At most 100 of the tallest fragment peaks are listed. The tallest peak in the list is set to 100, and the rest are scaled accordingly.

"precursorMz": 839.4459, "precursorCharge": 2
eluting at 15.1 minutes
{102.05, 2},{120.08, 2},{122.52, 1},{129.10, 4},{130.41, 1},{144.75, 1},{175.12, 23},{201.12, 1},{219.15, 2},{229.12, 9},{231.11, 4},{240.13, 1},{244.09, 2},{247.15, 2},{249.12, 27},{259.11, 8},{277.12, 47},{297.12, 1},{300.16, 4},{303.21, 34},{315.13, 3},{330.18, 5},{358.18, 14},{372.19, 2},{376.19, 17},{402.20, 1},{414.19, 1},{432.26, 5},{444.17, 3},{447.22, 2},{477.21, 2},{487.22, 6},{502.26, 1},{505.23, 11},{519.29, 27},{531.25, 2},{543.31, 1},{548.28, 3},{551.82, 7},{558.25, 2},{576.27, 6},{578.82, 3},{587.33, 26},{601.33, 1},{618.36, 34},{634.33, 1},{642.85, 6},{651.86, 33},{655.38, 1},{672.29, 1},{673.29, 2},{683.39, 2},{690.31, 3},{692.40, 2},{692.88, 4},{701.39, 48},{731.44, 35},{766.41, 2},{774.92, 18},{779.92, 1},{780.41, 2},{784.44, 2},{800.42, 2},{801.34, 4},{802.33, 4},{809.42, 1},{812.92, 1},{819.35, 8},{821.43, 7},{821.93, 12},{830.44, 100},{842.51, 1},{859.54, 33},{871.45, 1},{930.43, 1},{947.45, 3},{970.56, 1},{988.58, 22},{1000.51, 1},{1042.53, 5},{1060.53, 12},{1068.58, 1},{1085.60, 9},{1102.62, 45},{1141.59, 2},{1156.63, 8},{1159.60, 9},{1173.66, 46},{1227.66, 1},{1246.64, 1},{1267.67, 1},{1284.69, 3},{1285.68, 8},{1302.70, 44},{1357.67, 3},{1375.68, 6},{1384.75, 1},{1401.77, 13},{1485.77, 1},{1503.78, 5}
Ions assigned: y1+ at 175.12 | y2+ at 303.21 | y3+ at 432.26 | y4+ at 519.29 | y5+ at 618.36 | y6+ at 731.44 | y7+ at 859.54 | y8+ at 988.58 | y9+ at 1102.62 | y9++ at 551.82 | y10+ at 1173.66 | y10++ at 587.33 | y11+ at 1302.70 | y11++ at 651.86 | y12+ at 1401.77 | y12++ at 701.39 | y13++ at 774.92 | b2+ at 277.12 | b3+ at 376.19 | b4+ at 505.23 | b5+ at 576.27 | b6+ at 690.31 | b7+ at 819.35 | b8+ at 947.45 | b9+ at 1060.53 | b10+ at 1159.60 | b11+ at 1246.64 | b12+ at 1375.68 | b13+ at 1503.78 | y4-NH3+ at 502.26 | y5-NH3+ at 601.33 | y7-NH3+ at 842.51 | y9-NH3+ at 1085.60 | y9-NH3++ at 543.31 | y10-NH3+ at 1156.63 | y10-NH3++ at 578.82 | y11-H2O+ at 1284.69 | y11-NH3+ at 1285.68 | y11-H2O++ at 642.85 | y12-NH3+ at 1384.75 | y12-NH3++ at 692.88 | y13-NH3++ at 766.41 | b2-H2O+ at 259.11 | b3-H2O+ at 358.18 | b4-H2O+ at 487.22 | b5-H2O+ at 558.25 | b6-NH3+ at 673.29 | b7-H2O+ at 801.34 | b7-NH3+ at 802.33 | b8-NH3+ at 930.43 | b9-H2O+ at 1042.53 | b10-H2O+ at 1141.59 | b12-H2O+ at 1357.67 | b13-H2O+ at 1485.77 | a1+ at 102.05 | a2+ at 249.12 | a5+ at 548.28 | prec-H2O++ at 830.44 | int(VE-CO) at 201.12 | int(FV-CO) at 219.15 | int(VE) at 229.12 | int(NE) at 244.09 | int(FV) at 247.15 | int(EAN-H2O) at 297.12 | int(VEA) at 300.16 | int(EAN) at 315.13 | int(NEK) at 372.19 | int(EANE) at 444.17 | int(FVEA) at 447.22 | Imm-F at 120.08
Best hit: EFVEANEKIVSEKR
P(correct): 0.99
Mods: none | Formula: C73H120N20O25 | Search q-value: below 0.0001 | Taxon: Methanococcus maripaludis

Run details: Species listed for the study: Nitratidesulfovibrio vulgaris str. Hildenborough and Methanococcus maripaludis S2. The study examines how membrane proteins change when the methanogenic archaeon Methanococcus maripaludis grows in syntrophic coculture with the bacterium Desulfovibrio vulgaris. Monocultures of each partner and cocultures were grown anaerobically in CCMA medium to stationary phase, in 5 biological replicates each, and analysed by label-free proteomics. Experimental condition: treatment: monoculture; material: whole cells; medium: CCMA medium, anaerobic, 37 °C; time: stationary phase. The sample was digested using trypsin. The measurements used Orbitrap Exploris 480 as the mass spectrometer and HCD for fragmentation.